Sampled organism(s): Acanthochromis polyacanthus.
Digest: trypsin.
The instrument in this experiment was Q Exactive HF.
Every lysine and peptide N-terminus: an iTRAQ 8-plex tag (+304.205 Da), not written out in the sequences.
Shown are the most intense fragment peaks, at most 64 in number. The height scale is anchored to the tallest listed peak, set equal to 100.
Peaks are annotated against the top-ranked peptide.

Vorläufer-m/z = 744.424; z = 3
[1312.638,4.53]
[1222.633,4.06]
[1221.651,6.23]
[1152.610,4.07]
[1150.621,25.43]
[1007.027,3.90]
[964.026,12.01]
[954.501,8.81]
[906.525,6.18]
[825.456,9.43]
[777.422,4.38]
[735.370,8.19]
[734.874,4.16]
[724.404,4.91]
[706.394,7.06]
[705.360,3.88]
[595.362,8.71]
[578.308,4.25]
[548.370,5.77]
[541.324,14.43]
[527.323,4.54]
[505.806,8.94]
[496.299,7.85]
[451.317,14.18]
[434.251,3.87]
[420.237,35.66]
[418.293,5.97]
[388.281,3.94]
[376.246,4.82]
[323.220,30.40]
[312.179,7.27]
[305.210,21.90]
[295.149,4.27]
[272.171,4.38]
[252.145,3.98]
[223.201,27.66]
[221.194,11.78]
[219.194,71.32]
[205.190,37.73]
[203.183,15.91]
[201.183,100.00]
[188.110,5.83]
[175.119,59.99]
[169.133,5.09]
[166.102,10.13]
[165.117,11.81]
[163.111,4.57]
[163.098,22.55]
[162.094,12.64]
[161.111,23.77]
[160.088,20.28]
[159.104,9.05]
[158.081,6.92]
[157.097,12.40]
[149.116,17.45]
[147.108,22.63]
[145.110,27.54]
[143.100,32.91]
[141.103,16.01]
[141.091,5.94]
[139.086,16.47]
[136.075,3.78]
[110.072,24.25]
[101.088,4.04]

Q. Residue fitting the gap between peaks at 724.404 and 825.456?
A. The residue mass of threonine (T) is 101.048, which matches the gap of 101.052.

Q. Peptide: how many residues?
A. 15 residues in total.

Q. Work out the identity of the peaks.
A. immonium H 110.072, y1 175.119, y2-NH3 295.149, intact tag 305.210, y2 312.179, b1 420.237, y4 496.299, b4 2+ 505.806, b5 2+ 541.324, b3 578.308, y5 595.362, y6-H2O 706.394, y6 724.404, y7 825.456, y14 2+ 906.525, y8 954.501, y10 1150.621, y11 1221.651

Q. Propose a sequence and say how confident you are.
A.
#1 DTGKAPVETEVAIHR: 99%

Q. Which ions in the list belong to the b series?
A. b1, b3, b4 and b5.

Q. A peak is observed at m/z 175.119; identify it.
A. The peak at m/z 175.119 is y1: the last residue (R), charge 1+.